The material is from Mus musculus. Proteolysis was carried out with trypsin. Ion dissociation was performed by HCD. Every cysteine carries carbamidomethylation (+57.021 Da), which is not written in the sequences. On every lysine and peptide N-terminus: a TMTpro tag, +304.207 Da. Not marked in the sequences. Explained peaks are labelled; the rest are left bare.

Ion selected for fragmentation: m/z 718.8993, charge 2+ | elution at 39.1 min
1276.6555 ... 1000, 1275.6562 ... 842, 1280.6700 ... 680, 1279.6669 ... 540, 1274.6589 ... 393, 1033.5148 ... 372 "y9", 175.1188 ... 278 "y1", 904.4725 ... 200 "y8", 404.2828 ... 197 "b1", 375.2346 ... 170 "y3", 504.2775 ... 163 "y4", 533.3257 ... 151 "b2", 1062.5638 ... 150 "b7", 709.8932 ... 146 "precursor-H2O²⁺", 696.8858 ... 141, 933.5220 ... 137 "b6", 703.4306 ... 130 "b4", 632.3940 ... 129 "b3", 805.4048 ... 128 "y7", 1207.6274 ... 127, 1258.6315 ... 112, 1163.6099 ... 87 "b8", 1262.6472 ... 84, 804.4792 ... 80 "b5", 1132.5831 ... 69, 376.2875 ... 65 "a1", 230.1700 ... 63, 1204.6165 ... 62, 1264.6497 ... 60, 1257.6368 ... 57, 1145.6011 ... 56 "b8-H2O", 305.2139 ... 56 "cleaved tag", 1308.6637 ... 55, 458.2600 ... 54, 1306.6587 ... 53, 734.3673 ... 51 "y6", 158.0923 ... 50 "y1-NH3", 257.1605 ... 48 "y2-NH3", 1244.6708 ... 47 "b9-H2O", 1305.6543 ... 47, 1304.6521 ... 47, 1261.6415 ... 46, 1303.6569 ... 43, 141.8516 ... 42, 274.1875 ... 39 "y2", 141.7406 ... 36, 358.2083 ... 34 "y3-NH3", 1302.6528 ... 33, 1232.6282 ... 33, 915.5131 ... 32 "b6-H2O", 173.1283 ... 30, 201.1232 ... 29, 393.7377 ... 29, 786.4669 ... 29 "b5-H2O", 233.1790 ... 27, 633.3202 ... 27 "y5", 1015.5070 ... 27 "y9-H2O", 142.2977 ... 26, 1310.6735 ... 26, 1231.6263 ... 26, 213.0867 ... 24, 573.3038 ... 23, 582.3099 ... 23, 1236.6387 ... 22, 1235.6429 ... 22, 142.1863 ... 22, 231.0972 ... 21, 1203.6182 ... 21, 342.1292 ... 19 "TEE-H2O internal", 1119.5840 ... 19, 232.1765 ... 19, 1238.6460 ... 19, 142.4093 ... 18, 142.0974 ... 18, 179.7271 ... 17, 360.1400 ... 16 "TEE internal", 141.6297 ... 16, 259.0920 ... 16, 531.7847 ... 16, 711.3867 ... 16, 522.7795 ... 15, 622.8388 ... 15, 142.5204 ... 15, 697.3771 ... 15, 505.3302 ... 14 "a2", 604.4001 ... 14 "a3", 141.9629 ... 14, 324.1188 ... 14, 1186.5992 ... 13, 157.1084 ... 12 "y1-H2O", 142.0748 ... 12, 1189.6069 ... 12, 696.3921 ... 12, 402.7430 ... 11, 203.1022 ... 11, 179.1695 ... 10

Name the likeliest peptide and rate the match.
VEVATEETVR, 0.99

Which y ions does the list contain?
y1, y2, y3, y4, y5, y6, y7, y8 and y9.

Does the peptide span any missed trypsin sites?
Zero missed sites.

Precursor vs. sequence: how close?
The calculated m/z equals 718.8994; accordingly, the error equals -0.2 ppm.